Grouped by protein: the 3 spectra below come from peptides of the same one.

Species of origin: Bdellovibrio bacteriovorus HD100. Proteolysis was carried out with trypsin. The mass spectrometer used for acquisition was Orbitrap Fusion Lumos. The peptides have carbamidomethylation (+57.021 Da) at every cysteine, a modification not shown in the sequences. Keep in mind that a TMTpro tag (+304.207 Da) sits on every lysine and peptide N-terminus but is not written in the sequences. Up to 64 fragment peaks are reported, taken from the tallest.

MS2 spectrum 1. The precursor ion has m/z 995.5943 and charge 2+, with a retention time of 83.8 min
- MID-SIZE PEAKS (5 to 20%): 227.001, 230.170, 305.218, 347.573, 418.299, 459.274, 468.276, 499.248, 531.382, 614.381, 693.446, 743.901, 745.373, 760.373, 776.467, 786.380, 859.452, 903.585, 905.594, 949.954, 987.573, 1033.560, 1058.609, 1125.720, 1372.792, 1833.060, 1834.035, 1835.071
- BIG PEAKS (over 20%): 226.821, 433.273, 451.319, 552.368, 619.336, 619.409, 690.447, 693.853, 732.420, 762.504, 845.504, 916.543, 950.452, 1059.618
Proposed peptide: QADLLAAALEAPAK
P(correct): 99%
Interpreted peaks:
433.273: b1
451.319: y1
619.336: b3
619.409: y3
690.447: y4
732.420: b4
845.504: b5
916.543: b6
987.573: b7
1058.609: b8
1059.618: b8 isotope

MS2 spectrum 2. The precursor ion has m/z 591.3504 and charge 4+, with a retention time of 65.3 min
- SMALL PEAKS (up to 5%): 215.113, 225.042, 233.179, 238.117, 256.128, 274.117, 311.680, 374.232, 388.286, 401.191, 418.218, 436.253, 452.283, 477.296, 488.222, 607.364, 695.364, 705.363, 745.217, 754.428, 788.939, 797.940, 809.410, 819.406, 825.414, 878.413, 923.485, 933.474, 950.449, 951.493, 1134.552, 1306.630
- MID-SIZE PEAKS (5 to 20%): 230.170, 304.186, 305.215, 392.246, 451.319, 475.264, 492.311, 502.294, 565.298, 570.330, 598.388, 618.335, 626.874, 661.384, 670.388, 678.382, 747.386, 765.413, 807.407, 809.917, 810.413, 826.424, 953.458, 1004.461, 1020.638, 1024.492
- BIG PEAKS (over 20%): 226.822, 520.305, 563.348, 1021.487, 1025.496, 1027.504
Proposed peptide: SKEGEISPASAVFK
P(correct): 99%
Interpreted peaks:
305.215: whole tag
392.246: b1
451.319: y1
477.296: b3^2
570.330: b5^2
598.388: y2
626.874: b6^2
661.384: b7-H2O^2
670.388: b7^2
754.428: b9^2
788.939: b10-H2O^2

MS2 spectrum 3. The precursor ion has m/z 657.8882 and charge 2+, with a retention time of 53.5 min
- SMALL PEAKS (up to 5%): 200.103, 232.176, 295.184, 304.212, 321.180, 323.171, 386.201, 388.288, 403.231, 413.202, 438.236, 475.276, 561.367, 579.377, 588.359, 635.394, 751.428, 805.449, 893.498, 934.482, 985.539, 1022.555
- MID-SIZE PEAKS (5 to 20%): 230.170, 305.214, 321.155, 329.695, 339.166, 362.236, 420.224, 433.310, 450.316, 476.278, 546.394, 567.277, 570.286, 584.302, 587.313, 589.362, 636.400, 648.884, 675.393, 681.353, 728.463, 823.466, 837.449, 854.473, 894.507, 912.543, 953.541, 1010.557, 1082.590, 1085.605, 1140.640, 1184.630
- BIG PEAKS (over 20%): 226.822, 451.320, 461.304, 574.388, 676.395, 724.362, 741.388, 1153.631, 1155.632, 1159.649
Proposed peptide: GVLPGPSVER
P(correct): 99%
Interpreted peaks:
305.214: whole tag
339.166: int(PGPS)
362.236: b1
386.201: y3-NH3
403.231: y3
413.202: int(PSVE)
433.310: a2
438.236: int(PGPSV)
461.304: b2
546.394: a3
567.277: int(PGPSVE)
570.286: y5-NH3
574.388: b3
587.313: y5
648.884: parent-H2O^2
724.362: y7-NH3
728.463: b5
741.388: y7
837.449: y8-NH3
854.473: y8
912.543: b7
953.541: y9

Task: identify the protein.
FecR protein domain-containing protein (Bd3031, Q6MIW4).

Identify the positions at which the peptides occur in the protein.
SKEGEISPASAVFK (790-803), GVLPGPSVER (806-815), QADLLAAALEAPAK (906-919).

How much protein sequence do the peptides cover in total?
38 of 1000 amino acid residues (4%).